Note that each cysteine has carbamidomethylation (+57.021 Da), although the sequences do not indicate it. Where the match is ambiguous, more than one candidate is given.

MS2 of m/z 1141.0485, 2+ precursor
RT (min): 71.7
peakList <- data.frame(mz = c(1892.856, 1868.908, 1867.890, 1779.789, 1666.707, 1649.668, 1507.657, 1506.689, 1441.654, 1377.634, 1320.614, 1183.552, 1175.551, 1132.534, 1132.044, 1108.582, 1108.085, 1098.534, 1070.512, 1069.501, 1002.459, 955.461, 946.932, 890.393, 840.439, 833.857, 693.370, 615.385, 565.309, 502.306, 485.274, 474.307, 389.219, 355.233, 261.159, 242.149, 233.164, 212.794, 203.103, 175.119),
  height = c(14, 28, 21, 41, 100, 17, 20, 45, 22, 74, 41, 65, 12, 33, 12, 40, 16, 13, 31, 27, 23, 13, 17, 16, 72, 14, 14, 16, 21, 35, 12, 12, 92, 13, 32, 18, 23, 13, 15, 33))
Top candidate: FLQLLCEGHNNDFQNYLR, probability 99%
Mods: only the fixed ones | Precursor error: +3.4 ppm | Explained intensity: 86% | Bonds covered: 14 of 17 | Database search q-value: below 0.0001 | Protein match: Ryanodine receptor 1 (Ryr1, E9PZQ0) | Species: Mus musculus | Precursor neutral mass: 2280.082 Da
Matched peaks: y_13 (1666.707); b_3 (389.219); y_11 (1377.634); y_6 (840.439); y_9 (1183.552); y_12 (1506.689); y_14 (1779.789); y_10 (1320.614); b_4 (502.306); prec-NH3(2+) (1132.534); y_1 (175.119); b_2 (261.159); y_8+i (1070.512); y_8 (1069.501); a_2 (233.164); y_16-NH3(2+) (1002.459); b_12 (1441.654); y_4 (565.309); int. LQ (242.149); y_15(2+) (946.932); y_13-NH3 (1649.668); b_5 (615.385); y_14(2+) (890.393); y_13(2+) (833.857); y_15 (1892.856); y_5 (693.370); int. LQL (355.233); y_7 (955.461); b_9 (1098.534); b_4-NH3 (485.274); a_4 (474.307); prec-H2O(2+) (1132.044)

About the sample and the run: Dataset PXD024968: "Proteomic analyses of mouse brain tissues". Derived from Mus musculus. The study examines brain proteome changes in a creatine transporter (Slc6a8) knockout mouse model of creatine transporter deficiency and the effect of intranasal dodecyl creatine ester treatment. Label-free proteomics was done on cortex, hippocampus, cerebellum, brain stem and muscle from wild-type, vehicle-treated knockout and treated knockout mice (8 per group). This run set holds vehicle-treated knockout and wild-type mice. Protease used: trypsin. Instrument and fragmentation method: Q Exactive HF, HCD.